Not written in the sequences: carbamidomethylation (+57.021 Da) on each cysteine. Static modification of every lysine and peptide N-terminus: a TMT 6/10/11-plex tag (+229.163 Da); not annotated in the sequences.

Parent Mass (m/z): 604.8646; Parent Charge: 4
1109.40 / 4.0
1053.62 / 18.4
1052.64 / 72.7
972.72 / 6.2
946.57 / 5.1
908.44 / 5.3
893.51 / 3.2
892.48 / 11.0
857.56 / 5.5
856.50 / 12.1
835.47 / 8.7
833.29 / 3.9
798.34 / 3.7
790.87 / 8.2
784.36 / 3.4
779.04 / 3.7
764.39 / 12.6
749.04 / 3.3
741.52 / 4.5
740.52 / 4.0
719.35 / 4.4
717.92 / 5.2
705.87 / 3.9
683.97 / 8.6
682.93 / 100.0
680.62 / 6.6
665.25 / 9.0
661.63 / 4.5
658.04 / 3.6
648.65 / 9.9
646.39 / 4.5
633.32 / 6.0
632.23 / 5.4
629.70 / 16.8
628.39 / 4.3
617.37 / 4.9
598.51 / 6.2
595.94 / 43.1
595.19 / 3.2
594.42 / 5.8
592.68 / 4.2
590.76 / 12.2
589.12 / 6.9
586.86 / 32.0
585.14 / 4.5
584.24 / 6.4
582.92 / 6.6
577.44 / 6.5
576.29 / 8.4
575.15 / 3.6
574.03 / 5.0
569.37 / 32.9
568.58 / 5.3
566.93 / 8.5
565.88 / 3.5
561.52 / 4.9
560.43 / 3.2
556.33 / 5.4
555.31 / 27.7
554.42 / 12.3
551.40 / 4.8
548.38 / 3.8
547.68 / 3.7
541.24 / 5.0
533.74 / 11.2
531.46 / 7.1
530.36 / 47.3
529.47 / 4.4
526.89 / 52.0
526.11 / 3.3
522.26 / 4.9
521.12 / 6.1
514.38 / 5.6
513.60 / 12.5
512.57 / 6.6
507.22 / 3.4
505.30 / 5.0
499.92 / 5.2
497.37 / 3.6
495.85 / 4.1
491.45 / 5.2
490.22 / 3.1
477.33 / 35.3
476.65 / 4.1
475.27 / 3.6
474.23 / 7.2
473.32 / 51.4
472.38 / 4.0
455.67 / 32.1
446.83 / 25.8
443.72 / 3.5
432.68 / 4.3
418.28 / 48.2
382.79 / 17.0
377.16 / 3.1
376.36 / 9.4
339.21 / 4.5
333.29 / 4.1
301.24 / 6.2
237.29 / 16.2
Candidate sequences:
1. WLVIDPVPAAVPTQVAGPK 99%
PTMs: only the fixed ones
Chemical formula: C109[13C]8H188N24[15N]2O28
Precursor mass error: -0.1 ppm
Intensity explained: 40%
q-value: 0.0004
Species: Homo sapiens
Order taken from the database: W1-L2, P8-A16
Identified fragments:
237.29 → y2^2
376.36 → y1
473.32 → y2
474.23 → y2 isotope
477.33 → b6^2
526.89 → b7^2
529.47 → b2
530.36 → y3
531.46 → y3 isotope
554.42 → y9-H2O^2
628.39 → b3
682.93 → y12^2
741.52 → b4
856.50 → b5
857.56 → b5 isotope
1052.64 → b7
1053.62 → b7 isotope

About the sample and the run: This sample is of Homo sapiens origin. Sample details: fraction: 5. The proteins had been digested by trypsin. The instrument in this experiment was Orbitrap Fusion Lumos; ions were fragmented by CID. Fragment m/z values are accurate only to about 0.5.